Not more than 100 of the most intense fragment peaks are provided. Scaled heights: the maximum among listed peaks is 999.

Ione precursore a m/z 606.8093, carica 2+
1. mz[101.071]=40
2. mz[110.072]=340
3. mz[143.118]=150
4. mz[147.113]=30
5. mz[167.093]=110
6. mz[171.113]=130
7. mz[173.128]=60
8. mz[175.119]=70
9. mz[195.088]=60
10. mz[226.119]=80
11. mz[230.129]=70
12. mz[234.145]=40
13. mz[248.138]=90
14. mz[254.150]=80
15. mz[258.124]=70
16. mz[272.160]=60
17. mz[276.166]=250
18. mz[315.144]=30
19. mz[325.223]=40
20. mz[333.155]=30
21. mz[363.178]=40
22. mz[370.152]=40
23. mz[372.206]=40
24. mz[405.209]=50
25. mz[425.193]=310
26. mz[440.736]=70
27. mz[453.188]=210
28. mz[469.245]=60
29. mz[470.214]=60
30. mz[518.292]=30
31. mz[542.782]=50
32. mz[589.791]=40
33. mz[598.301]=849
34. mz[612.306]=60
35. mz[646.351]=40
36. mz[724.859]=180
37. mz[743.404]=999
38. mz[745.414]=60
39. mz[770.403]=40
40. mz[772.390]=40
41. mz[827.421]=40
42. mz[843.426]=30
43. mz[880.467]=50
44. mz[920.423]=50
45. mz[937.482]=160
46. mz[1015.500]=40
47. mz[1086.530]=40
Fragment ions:
m/z 101.071: a1
m/z 110.072: Imm-H
m/z 167.093: int(GH-CO)
m/z 175.119: y1
m/z 195.088: int(GH)
m/z 226.119: int(PQ)
m/z 248.138: a2
m/z 258.124: b2-H2O
m/z 276.166: y2
m/z 315.144: b3-H2O
m/z 333.155: b3
m/z 363.178: int(HPQ)
m/z 372.206: y6++
m/z 405.209: y3
m/z 440.736: y7++
m/z 453.188: b4-NH3
m/z 469.245: y8++
m/z 470.214: b4
m/z 518.292: y4
m/z 542.782: y9++
m/z 598.301: precursor-NH3++
m/z 646.351: y5
m/z 743.404: y6
m/z 880.467: y7
m/z 920.423: b8-NH3
m/z 937.482: y8
Shortlist:
- QFGHPQIETR | 99%
Modified residues: none; From protein: Spectrin beta chain, erythrocytic (Sptb, P15508); Protein positions: 700-709; Residues whose order the peaks leave open: none

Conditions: The sample derives from Mus musculus. Sample details: material: brain. The enzyme used for digestion was trypsin. For these measurements the instrument was Q Exactive.